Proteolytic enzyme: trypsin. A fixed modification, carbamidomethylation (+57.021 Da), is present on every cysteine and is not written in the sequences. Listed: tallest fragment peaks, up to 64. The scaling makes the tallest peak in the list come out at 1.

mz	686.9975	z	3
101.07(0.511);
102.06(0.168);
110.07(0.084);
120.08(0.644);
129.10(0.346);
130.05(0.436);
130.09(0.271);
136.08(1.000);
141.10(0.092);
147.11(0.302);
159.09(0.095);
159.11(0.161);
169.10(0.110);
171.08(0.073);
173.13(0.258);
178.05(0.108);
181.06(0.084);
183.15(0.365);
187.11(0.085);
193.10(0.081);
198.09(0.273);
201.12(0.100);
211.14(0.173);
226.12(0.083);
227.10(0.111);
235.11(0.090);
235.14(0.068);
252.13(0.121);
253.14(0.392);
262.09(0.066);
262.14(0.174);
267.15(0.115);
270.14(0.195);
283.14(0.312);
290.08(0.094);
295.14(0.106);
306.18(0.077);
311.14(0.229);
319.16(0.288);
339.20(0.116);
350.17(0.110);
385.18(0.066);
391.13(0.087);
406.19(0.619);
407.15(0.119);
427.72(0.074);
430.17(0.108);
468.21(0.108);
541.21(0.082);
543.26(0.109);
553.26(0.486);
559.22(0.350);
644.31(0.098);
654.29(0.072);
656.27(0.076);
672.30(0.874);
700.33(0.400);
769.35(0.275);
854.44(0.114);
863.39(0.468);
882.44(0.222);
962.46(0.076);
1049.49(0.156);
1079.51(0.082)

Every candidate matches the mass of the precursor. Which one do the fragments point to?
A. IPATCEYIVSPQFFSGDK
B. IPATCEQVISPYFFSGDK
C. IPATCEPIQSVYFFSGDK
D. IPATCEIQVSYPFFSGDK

Selected: C, IPATCEPIQSVYFFSGDK.

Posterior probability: 99%
Peak labels: 136.08 imm(Y), 672.30 b6, 120.08 imm(F), 406.19 y4, 101.07 imm(Q), 553.26 y5, 863.39 y7, 700.33 y6, 183.15 a2, 559.22 internal-PATCE, 129.10 y1-18, 283.14 internal-YF-28, 147.11 y1, 319.16 y3, 769.35 b7, 130.09 y1-17, 311.14 internal-YF, 882.44 b8, 270.14 internal-PAT, 262.14 y2, 211.14 b2, 102.06 imm(E), 159.11 internal-SV-28, 1049.49 y9, 252.13 internal-PAT-18, 407.15 internal-FSGD, 339.20 internal-PIQ, 267.15 internal-FF-28, 854.44 a8, 227.10 internal-EP, 350.17 internal-SVY, 169.10 internal-PA, 543.26 b5, 430.17 internal-PATC, 295.14 internal-FF, 644.31 a6, 290.08 internal-CE, 141.10 internal-PA-28, 235.11 internal-FS, 391.13 internal-TCE, 187.11 internal-SV, 1079.51 b10-18, 962.46 y8, 656.27 internal-PATCEP, 654.29 b6-18, 262.09 internal-TC